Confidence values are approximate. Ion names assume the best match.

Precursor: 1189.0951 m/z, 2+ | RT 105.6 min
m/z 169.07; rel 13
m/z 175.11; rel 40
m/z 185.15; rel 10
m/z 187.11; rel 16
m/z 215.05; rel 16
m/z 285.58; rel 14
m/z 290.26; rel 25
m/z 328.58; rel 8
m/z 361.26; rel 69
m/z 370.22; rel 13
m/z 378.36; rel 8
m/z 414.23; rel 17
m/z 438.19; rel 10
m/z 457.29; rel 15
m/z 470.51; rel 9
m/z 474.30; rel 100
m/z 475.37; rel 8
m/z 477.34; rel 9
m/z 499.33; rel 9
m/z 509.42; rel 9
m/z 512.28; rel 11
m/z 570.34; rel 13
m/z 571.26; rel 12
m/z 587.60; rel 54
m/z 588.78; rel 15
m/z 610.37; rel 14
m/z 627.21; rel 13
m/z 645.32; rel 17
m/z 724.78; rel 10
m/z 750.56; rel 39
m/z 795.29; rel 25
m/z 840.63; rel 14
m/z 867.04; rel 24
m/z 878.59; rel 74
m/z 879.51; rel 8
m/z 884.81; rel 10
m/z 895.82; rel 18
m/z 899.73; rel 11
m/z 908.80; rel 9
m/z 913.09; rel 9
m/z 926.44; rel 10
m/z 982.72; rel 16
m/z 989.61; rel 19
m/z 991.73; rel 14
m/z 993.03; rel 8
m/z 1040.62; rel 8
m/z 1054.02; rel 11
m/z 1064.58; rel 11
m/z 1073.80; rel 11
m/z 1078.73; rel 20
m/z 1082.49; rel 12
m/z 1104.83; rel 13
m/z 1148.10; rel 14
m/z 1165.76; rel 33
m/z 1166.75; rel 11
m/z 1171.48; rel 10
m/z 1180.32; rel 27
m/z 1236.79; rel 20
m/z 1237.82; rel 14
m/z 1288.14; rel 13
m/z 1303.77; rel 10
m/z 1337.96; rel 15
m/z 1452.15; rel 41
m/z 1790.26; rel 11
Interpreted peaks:
m/z 175.11: y1 +R
m/z 290.26: y2 +D
m/z 361.26: y3 +A
m/z 474.30: y4 +L
m/z 587.60: y5 +I
m/z 750.56: y6 +Y
m/z 878.59: y8 +GA
m/z 991.73: y9 +L
m/z 1078.73: y10 +S
m/z 1165.76: y11 +S
m/z 1236.79: y12 +A
m/z 1337.96: y13 +T
m/z 867.04: y17^2+
m/z 895.82: y18^2+ +G
m/z 989.61: y20^2+ +GM
m/z 457.29: b5
m/z 645.32: b7 +MG
m/z 926.44: b10 +PAL
m/z 1040.62: b11 +N
m/z 570.34: b6-18
m/z 187.11: a2
m/z 1180.32: p-18^2+
m/z 475.37: y4 iso1
m/z 588.78: y5 iso1
m/z 879.51: y8 iso1
m/z 1166.75: y11 iso1
m/z 1237.82: y12 iso1
ID: DVGQGMGPALNTASSLGAYILADR, 99%
Monoisotopic mass: 2376.1744 Da
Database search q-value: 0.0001
Protein match: Molybdate or tungstate transport (modB, A0A2N9AQE1)
Location: 174-197
Taxon: Methylorubrum extorquens
Stretches of unproven order: D1-Q4, P8-L10, G17-A18

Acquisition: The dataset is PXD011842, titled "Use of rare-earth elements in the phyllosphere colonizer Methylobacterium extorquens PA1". In terms of species, the sample is from Methylorubrum extorquens PA1. Sample conditions: strain: PA1; material: bacterial cells. The protease used was trypsin. The measurements used Orbitrap Fusion as the mass spectrometer and HCD for fragmentation. MS2 resolution: low (0.5 m/z tolerance).